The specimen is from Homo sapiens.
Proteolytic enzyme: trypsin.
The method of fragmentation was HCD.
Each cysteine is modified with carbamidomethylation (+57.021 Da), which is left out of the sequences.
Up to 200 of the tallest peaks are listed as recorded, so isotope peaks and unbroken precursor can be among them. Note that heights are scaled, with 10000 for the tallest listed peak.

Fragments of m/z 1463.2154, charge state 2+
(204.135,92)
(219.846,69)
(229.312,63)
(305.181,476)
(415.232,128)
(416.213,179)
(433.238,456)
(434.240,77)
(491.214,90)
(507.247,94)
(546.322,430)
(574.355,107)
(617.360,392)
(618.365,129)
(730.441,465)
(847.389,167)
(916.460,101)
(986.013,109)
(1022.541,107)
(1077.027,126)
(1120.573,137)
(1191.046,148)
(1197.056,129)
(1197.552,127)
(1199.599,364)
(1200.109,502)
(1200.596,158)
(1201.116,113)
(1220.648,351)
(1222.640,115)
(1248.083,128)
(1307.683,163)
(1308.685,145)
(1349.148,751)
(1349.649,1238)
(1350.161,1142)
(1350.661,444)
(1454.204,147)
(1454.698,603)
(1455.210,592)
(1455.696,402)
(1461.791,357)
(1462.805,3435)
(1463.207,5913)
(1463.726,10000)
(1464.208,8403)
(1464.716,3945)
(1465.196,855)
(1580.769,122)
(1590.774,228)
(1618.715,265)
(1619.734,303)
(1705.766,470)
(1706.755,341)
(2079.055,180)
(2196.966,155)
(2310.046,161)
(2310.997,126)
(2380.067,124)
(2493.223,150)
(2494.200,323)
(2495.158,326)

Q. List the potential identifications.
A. VEPSDRYPQCLCLSPTYELALQTGK - confident

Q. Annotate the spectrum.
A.
  204.135 y2
  305.181 y3
  415.232 y4-H2O
  416.213 y4-NH3
  433.238 y4
  434.240 y4 M+1
  491.214 int(PTYE)
  507.247 int(TYEL)
  546.322 y5
  617.360 y6
  618.365 y6 M+1
  730.441 y7
  847.389 b7
  1022.541 y9
  1199.599 y20++
  1200.109 y20++ M+1
  1220.648 y11
  1248.083 y21-H2O++
  1307.683 y12
  1308.685 y12 M+1
  1349.148 y23++
  1349.649 y23++ M+1
  1350.161 y23++ M+2
  1350.661 y23++ M+3
  1454.204 prec-H2O++
  1454.698 prec-NH3++
  1455.210 prec-NH3++ M+1
  1463.207 prec++
  1580.769 y14
  1618.715 b13
  1705.766 b14
  2079.055 y18
  2380.067 b20
  2495.158 y21-H2O